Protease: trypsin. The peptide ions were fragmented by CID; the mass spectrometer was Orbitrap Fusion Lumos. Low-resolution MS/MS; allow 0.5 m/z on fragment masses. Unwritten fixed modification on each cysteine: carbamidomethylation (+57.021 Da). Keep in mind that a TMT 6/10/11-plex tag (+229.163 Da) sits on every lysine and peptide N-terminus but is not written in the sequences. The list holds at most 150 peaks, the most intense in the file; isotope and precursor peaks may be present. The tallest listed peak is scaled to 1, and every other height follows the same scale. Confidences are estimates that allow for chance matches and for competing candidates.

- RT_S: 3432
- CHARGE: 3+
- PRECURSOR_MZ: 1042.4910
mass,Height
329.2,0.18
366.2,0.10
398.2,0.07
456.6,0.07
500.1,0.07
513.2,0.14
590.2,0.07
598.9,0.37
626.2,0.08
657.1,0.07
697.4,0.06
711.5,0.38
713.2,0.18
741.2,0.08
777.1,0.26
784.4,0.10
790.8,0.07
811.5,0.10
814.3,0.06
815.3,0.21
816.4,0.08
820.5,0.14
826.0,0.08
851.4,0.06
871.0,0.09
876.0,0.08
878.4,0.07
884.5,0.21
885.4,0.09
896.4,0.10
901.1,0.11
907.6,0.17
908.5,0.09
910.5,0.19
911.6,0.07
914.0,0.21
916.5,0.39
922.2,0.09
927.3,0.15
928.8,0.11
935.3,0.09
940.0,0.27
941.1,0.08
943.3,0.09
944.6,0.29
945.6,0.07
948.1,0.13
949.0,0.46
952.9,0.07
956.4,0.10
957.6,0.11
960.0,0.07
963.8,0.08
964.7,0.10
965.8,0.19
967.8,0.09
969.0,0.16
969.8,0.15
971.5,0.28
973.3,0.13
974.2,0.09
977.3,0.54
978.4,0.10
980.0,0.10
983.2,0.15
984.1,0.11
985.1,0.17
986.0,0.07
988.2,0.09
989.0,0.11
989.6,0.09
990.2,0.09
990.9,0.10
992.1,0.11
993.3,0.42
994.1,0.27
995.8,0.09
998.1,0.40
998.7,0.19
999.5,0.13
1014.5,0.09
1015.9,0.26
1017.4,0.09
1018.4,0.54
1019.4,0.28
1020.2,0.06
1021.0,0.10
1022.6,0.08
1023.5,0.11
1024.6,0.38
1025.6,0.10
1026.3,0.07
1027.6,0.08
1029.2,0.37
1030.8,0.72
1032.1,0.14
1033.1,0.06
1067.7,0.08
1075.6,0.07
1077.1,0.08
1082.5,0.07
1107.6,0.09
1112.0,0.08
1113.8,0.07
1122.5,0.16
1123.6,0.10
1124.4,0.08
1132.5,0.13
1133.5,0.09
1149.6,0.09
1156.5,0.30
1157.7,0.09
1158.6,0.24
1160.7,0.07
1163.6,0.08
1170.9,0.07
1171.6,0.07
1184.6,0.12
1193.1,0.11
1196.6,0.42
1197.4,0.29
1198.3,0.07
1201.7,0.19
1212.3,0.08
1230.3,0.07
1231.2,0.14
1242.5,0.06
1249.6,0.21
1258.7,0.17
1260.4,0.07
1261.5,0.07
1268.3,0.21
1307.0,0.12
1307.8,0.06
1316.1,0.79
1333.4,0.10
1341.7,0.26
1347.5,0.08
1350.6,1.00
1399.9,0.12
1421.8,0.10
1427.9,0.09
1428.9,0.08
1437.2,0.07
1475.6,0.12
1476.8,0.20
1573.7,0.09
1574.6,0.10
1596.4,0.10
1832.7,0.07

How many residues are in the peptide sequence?
It has 26 residues.

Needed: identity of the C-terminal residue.
R, arginine.

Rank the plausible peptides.
RLELGNLGNPQMSQQTSCASLDS(ph)PGR
Conf.: 98%

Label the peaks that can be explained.
329.2 = y3 | 398.2 = y4-H3PO4 | 513.2 = y5-H3PO4 or b7^2 | 598.9 = b9^2 | 626.2 = y6-H3PO4 | 711.5 = b11^2 | 777.1 = b12^2 | 784.4 = y8-H3PO4 | 811.5 = b13-H2O^2 or y7 | 820.5 = b13^2 | 884.5 = b14^2 or a6 | 916.5 = y17-H3PO4^2 or y16^2 | 944.6 = y9-H3PO4 | 945.6 = y9-H3PO4 isotope | 1022.6 = y18^2 | 1082.5 = b8 | 1107.6 = y20^2 | 1122.5 = b18^2 | 1132.5 = y11-H3PO4 | 1133.5 = y11-H3PO4 isotope | 1196.6 = b9 | 1197.4 = b9 isotope | 1201.7 = b20^2 | 1230.3 = y11 | 1260.4 = y12-H3PO4 | 1316.1 = b22^2 | 1350.6 = b23-H3PO4^2 | 1421.8 = b11 | 1573.7 = y14 | 1574.6 = y14 isotope | 1832.7 = y16

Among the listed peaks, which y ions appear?
y3, y11, y14, y16, y18 and y20.

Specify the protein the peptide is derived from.
Origin recognition complex subunit 1 (ORC1, Q13415), residues 236 to 261.

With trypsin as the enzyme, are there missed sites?
Missed cleavages: 1; C-terminal to R1.